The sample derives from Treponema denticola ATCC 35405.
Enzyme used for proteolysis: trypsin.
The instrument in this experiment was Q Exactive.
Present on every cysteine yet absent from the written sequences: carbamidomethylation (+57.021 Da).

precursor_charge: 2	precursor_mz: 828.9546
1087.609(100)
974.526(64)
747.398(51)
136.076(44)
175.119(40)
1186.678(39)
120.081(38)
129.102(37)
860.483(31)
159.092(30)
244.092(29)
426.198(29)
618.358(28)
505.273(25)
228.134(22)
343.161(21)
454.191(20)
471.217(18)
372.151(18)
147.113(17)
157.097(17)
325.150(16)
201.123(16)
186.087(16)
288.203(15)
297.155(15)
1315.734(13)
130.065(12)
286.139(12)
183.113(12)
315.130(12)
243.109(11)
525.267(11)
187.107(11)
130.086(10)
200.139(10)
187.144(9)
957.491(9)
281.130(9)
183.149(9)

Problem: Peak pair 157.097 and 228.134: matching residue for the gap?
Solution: Observed 71.037, residue mass 71.037, matched to alanine (A).

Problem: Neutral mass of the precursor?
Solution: Using (m/z − 1.00728) × 2, the mass is 1655.895 Da.

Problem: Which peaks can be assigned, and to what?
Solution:
ion	m/z
a2	129.102
b2	157.097
y1	175.119
internal IS-H2O	183.113
internal AN	186.087
a3	200.139
internal IS	201.123
b3	228.134
internal GAN	243.109
internal NE	244.092
internal ANE	315.130
b4-NH3	325.150
internal NEV	343.161
internal GANE	372.151
b5-NH3	454.191
b5	471.217
y5	505.273
y6	618.358
y7	747.398
y8	860.483
y9-NH3	957.491
y9	974.526
y10	1087.609
y11	1186.678

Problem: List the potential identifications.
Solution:
- VGANEVLNIEISAATR: 90%